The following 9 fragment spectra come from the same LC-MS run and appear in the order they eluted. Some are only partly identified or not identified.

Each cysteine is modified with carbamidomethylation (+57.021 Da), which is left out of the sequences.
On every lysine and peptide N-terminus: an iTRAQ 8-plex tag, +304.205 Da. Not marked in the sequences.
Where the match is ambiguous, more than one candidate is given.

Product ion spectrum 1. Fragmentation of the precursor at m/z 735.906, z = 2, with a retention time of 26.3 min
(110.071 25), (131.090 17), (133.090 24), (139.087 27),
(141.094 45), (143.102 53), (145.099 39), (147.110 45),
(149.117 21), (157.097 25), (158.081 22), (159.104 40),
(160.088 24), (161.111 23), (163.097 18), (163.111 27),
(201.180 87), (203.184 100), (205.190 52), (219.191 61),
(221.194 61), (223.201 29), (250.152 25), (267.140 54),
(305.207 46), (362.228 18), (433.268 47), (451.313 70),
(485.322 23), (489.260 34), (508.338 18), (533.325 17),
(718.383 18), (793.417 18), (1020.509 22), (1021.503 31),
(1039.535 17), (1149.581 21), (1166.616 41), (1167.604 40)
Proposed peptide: no peptide assigned

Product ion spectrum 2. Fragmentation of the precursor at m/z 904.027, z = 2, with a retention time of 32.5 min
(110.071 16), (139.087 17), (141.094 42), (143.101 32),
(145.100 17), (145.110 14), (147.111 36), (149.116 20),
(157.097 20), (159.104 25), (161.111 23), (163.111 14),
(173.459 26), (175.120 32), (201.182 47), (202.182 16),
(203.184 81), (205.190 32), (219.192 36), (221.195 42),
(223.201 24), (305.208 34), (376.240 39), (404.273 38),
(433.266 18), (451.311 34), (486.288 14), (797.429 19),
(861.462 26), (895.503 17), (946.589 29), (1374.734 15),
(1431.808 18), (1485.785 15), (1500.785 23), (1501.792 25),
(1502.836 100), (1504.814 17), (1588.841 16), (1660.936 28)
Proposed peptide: AQEIDRPLEK
Assignment confidence: long shot
Other candidates: none
Marked peaks: y1 451.311; y5 946.589; y9 1431.808; b5 861.462; b2-H2O 486.288; parent-NH3²⁺ 895.503

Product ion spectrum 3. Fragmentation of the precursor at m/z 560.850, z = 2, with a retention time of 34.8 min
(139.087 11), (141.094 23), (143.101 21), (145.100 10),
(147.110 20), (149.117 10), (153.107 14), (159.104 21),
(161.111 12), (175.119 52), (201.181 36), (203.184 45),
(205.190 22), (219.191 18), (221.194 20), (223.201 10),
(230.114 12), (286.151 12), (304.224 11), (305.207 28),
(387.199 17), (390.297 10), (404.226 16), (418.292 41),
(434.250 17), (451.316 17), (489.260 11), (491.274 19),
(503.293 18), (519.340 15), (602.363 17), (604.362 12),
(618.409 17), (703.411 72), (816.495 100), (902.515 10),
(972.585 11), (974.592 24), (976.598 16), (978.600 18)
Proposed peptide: ITVVTQR
Assignment confidence: likely
Other candidates: none
Marked peaks: y1 175.119; y3 404.226; y4 503.293; y5 602.363; y6 703.411; b1 418.292; b2 519.340; b3 618.409; y2-NH3 286.151; y3-NH3 387.199; a1 390.297

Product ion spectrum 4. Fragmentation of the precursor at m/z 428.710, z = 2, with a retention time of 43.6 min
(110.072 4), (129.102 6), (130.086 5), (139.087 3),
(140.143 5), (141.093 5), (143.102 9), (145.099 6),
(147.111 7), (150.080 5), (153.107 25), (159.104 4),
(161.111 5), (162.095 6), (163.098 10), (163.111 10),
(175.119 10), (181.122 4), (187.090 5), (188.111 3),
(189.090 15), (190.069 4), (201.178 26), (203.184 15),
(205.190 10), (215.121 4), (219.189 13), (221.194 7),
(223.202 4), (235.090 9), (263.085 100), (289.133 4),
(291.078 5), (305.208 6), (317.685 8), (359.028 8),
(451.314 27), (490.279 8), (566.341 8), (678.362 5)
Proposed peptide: no peptide assigned

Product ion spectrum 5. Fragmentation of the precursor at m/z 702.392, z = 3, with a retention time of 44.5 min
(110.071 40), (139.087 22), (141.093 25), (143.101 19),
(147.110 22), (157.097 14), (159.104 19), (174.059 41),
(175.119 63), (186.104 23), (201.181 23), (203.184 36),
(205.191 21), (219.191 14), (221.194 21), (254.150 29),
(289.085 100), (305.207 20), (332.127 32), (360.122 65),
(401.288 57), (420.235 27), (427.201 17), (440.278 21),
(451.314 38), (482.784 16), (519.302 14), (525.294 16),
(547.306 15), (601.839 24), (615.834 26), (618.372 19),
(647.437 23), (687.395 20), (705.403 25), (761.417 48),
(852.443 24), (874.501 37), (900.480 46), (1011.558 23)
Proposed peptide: DVVSPPETEVTPVK
Assignment confidence: toss-up
Other candidates: none
Marked peaks: y1 451.314; y3 647.437; b1 420.235; b2 519.302; b3 618.372; b4 705.403; b4-H2O 687.395; intact tag 305.207

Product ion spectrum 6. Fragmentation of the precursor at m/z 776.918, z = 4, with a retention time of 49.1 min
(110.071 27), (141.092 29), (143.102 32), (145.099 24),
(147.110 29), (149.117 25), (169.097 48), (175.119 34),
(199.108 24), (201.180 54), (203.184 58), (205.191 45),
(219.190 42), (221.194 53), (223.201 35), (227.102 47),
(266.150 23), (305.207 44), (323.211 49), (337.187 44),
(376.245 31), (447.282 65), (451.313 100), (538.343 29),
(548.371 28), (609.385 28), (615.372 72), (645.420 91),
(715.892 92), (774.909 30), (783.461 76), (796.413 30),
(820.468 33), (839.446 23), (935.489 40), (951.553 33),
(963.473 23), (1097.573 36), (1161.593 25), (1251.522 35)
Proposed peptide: unknown

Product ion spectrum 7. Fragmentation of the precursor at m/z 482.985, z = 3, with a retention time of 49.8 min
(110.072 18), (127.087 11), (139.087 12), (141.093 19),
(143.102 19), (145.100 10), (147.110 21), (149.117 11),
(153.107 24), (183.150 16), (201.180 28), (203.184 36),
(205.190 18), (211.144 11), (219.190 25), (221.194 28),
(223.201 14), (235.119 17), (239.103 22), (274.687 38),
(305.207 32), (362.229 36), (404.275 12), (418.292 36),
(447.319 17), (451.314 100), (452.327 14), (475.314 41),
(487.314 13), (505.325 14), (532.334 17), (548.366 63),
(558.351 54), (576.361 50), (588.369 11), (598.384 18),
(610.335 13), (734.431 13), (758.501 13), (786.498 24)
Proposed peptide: GLTPLLPK
Assignment confidence: very likely
Other candidates: none
Elemental formula: C54[13C]14H119N15[15N]2O16
Calculated monoisotopic mass: 1445.9431 Da
Marked peaks: y1 451.314; y2 548.366; y2²⁺ 274.687; b1 362.229; b2 475.314; b3 576.361; b5 786.498; b3-H2O 558.351; a2 447.319; a5 758.501; int PL-CO 183.150; int PL 211.144; intact tag 305.207

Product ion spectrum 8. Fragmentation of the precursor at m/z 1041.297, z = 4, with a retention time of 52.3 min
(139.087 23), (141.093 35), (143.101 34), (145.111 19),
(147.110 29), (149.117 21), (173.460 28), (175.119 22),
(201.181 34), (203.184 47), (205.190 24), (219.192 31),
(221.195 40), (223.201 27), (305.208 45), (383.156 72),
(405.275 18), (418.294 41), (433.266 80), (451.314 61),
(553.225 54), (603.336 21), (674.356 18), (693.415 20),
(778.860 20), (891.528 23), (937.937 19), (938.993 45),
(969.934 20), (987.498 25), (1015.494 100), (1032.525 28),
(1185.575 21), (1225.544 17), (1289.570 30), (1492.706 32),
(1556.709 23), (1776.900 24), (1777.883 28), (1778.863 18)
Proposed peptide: HGQFTSSPTASEQLACKPPAFSFVSPTNQK
Assignment confidence: toss-up
Other candidates: QQM[+15.9949]ASRPFASVDVALEVGAAEQTDLLRGSLEVGAVAR (long shot)
The evidence is split between these peptides.
Marked peaks under the best match: y1 451.314; y3 693.415; y5 891.528; b7-NH3 1032.525

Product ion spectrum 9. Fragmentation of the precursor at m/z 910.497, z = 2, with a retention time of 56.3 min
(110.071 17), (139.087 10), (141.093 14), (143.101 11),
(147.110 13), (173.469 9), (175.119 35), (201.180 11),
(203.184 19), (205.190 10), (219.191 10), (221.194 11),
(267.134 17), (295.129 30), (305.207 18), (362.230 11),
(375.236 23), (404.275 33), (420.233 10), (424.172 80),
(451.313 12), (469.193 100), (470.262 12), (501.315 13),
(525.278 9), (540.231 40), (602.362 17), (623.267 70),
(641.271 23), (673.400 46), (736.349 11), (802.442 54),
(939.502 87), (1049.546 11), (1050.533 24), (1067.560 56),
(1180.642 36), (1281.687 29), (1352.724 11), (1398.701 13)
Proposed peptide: not identified

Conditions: Source species: Sus scrofa domesticus. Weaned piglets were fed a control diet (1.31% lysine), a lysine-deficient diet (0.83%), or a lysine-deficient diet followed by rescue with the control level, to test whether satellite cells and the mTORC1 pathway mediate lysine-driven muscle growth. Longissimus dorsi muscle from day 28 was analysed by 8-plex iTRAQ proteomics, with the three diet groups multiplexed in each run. Recorded for this sample: run type: fraction series; strain: Duroc x Landrace x Large White crossbred; material: longissimus dorsi skeletal muscle; multiplexed diets: control (1.31% lysine), lysine deficiency (0.83% lysine), lysine rescue, pooled reference; fraction: 8. The digestion used trypsin. Recorded with HCD fragmentation (instrument: Orbitrap Fusion).